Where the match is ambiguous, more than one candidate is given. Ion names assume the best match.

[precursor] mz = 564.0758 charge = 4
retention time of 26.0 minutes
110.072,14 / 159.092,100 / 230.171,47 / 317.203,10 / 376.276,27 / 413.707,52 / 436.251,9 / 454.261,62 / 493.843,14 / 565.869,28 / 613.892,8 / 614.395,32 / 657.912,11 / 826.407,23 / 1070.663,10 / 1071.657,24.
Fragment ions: 376.276 (y1 +K[TMT6plex]) | 493.843 (y5++) | 565.869 (y7++ +GS) | 614.395 (y8++ +P) | 657.912 (y9++ +S) | 317.203 (b1 +[TMT6plex]-S) | 454.261 (b2 +H) | 826.407 (b5 +WAD) | 413.707 (b5++) | 436.251 (b2-H2O) | 110.072 (imm(H)) | 159.092 (imm(W)) | 230.171 (intact tag)
Proposed sequence: [TMT6plex]-SHWADLSPGSGPVK[TMT6plex]K[TMT6plex]
How sure: secure
Precursor error: -6.4 ppm; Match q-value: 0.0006; From protein: Hemoglobin subunit alpha (hbaa1, Q90487); Protein positions: 45-59; Organism: Danio rerio

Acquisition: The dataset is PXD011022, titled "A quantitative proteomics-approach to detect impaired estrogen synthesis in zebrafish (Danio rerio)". The sample is from Danio rerio. Conditions of this sample: material: liver; time: 21 days exposure. For digestion, trypsin was used. Instrument of acquisition: Q Exactive.